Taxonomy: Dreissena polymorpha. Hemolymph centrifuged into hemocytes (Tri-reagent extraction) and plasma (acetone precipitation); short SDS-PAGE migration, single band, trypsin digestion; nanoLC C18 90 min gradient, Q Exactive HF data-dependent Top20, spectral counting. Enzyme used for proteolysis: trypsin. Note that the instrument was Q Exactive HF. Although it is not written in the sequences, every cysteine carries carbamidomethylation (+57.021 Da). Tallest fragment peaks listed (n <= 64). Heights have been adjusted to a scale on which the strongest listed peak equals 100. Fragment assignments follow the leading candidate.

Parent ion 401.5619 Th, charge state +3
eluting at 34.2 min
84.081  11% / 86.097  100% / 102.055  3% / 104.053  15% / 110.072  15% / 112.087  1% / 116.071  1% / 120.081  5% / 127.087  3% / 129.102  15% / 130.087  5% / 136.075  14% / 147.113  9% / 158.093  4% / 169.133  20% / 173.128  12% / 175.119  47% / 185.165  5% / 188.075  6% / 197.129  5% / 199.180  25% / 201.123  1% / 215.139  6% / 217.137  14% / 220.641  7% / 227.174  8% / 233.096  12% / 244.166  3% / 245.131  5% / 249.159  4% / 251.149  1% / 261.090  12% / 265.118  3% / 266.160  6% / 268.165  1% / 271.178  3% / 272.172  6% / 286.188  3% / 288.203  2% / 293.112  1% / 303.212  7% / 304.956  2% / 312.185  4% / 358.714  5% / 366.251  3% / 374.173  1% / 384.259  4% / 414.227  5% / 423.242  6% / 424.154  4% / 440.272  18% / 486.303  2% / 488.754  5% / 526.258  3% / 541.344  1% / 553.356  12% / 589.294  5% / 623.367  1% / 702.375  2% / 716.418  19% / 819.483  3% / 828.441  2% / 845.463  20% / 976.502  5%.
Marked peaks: 86.097 [imm L/I]; 175.119 [y1]; 199.180 [a2]; 845.463 [y6]; 716.418 [y5]; 440.272 [y3]; 110.072 [imm H]; 104.053 [imm M]; 217.137 [int(LM-CO)]; 136.075 [imm Y]; 261.090 [int(ME)]; 233.096 [int(ME-CO)]; 553.356 [y4]; 84.081 [imm K-NH3]; 227.174 [b2]; 303.212 [y2]; 220.641 [y3^2]; 266.160 [int(HK)]; 245.131 [int(LM)]; 488.754 [y7^2]; 358.714 [y5^2]; 414.227 [y6-H2O^2]; 976.502 [y7]; 424.154 [int(MEY)]; 158.093 [y1-NH3]; 265.118 [int(EY-CO)]; 102.055 [imm E]; 286.188 [y2-NH3]; 828.441 [y6-NH3]; 251.149 [int(IH)]; 112.087 [imm R-NH3]; 374.173 [int(LME)]; 293.112 [int(EY)]
Best hit: ILMEYIHKR [99%]
Modified residues: none | Elemental formula: C55H91N15O13S | Error: -0.2 ppm | Cleavages seen: 7 of 8 | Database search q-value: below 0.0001 | Protein: Ribosomal protein L19 (DPMN_022613, A0A9D4NQE4) | Location: 137-145 | Taxon: Dreissena polymorpha